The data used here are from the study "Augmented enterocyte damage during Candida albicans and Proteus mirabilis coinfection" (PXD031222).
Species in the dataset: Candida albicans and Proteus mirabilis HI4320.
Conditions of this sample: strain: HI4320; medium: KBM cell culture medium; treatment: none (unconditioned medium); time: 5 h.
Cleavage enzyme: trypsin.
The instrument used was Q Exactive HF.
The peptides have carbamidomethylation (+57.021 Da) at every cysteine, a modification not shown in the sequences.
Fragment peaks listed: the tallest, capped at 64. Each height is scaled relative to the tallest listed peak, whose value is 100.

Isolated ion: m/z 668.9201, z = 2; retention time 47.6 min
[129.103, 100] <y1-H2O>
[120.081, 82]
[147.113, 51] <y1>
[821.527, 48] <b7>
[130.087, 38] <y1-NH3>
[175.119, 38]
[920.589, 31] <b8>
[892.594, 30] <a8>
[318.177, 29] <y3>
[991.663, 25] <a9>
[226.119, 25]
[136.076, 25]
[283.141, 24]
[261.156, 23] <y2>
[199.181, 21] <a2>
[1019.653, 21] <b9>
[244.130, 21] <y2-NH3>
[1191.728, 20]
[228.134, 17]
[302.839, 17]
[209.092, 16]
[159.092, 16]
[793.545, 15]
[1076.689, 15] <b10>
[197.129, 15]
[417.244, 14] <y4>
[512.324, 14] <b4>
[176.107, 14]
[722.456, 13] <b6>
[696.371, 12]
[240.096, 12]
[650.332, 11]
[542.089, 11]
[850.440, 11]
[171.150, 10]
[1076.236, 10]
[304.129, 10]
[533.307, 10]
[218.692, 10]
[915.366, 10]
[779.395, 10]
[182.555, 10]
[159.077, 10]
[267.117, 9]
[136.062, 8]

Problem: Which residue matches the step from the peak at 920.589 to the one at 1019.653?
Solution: Observed difference: 99.064. Matching residue: valine (V). Residue mass: 99.068.

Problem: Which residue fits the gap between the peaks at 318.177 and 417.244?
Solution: The residue mass of valine (V) is 99.068, which matches the gap of 99.067.

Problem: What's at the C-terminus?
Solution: K = lysine.

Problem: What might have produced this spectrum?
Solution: LIERPIVVVGNK 0.99

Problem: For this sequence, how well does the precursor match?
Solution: The m/z should be 668.9192 in theory, so the error is +1.4 ppm.

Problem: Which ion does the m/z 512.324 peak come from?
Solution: mz=512.324; ion=b4; description=the first 4 residues (LIER), charge 1+